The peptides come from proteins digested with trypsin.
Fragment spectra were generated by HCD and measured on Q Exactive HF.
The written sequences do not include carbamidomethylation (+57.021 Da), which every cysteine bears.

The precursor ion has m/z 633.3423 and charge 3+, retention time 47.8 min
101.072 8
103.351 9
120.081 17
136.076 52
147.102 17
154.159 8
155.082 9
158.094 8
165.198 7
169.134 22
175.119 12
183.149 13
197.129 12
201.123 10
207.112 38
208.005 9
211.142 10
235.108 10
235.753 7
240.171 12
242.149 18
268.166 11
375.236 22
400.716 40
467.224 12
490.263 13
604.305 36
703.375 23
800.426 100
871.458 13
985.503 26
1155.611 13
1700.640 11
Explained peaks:
y1 175.119
y3 375.236
y4 490.263
y5 604.305
y6 703.375
y7++ 400.716
y8 871.458
y9 985.503
y11 1155.611
b2 235.108
b8 800.426
y1-NH3 158.094
a2 207.112
internal-GP 155.082
internal-PV-CO 169.134
internal-PI-CO 183.149
internal-PV 197.129
internal-LS 201.123
internal-PI 211.142
internal-IQ 242.149
internal-GPI 268.166
immonium Q 101.072
immonium Y 136.076
Proposed peptide: AYGPIIQGLNAPVNDLSR
Confidence: firm
Mods: none; Calculated mass: 1897.0058 Da; Intensity explained: 83%; Backbone bonds with an ion: 11 of 17; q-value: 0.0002; Measured neutral mass: 1897.005 Da